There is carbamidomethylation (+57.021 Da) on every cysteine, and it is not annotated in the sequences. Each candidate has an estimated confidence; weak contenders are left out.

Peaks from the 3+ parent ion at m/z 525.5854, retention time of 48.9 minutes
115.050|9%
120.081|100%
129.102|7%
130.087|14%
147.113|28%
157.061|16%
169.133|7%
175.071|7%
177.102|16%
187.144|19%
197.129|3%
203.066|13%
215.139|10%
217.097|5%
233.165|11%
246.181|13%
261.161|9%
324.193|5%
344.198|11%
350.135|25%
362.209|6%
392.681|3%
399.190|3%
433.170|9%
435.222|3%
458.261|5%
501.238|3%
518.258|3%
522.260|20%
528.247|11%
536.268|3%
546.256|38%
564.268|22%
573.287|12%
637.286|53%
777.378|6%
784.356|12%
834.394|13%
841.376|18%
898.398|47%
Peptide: SDFLTIGGFDM[+15.9949]EVK
Chance of being right: 99%
Close rivals: none close
Mods: oxidation on M11
Formula: C70H107N15O24S
Monoisotopic mass: 1573.7334 Da
Matched intensity: 87%
Bonds covered: 10 of 13
From protein: Chondroitin sulfate N-acetylgalactosaminyltransferase 2 (CSGALNACT2, Q8N6G5)
Neutral mass: 1573.734 Da
Order taken from the database: S1-D2, L4-T5, M11-E12
Interpreted peaks:
m/z 147.113: y1+ +K
m/z 246.181: y2+ +V
m/z 522.260: y4+ +M[+15.9949]E
m/z 637.286: y5+ +D
m/z 784.356: y6+ +F
m/z 392.681: y6++
m/z 841.376: y7+ +G
m/z 898.398: y8+ +G
m/z 203.066: b2+ +SD
m/z 350.135: b3+ +F
m/z 564.268: b5+ +LT
m/z 129.102: y1-H2O+
m/z 130.087: y1-NH3+
m/z 458.261: y4-CH4SO+
m/z 573.287: y5-CH4SO+
m/z 777.378: y7-CH4SO+
m/z 834.394: y8-CH4SO+
m/z 546.256: b5-H2O+
m/z 175.071: a2+
m/z 536.268: a5+
m/z 115.050: internal GG
m/z 187.144: internal LT-CO
m/z 197.129: internal LT-H2O
m/z 215.139: internal LT
m/z 233.165: internal FL-CO
m/z 261.161: internal FL
m/z 344.198: internal FLT-H2O
m/z 362.209: internal FLT
m/z 120.081: Imm-F

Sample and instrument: Sample: Homo sapiens. Proteolysis: trypsin. Fragmentation by HCD.